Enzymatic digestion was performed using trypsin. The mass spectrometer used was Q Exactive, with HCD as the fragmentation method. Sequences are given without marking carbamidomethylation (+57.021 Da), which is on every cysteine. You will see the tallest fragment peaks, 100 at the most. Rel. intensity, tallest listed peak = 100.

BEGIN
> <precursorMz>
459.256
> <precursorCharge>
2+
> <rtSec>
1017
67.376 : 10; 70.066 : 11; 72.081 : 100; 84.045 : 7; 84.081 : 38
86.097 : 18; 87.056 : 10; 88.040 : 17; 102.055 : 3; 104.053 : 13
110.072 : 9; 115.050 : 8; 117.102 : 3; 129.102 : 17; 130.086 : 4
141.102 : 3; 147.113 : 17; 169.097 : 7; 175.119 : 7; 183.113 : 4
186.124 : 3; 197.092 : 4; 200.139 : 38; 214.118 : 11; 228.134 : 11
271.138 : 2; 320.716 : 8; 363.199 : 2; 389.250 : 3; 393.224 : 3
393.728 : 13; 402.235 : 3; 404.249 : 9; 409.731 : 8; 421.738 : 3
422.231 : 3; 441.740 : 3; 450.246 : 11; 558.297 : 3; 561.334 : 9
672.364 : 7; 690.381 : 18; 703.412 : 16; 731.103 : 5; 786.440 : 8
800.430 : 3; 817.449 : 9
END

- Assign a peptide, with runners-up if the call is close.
  NLETAK(+114.04)K
Confidence in the match: firm, 99%
Also possible: none in contention

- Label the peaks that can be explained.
  147.113 (y1), 389.250 (y2), 561.334 (y4), 690.381 (y5), 402.235 (y6(2+)), 228.134 (b2), 129.102 (y1-H2O), 130.086 (y1-NH3), 672.364 (y5-H2O), 786.440 (y6-NH3), 87.056 (a1), 200.139 (a2), 450.246 (parent-H2O(2+)), 84.045 (Imm-E-H2O), 84.081 (Imm-K-NH3), 86.097 (Imm-L/I), 102.055 (Imm-E)

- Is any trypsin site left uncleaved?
  None were missed.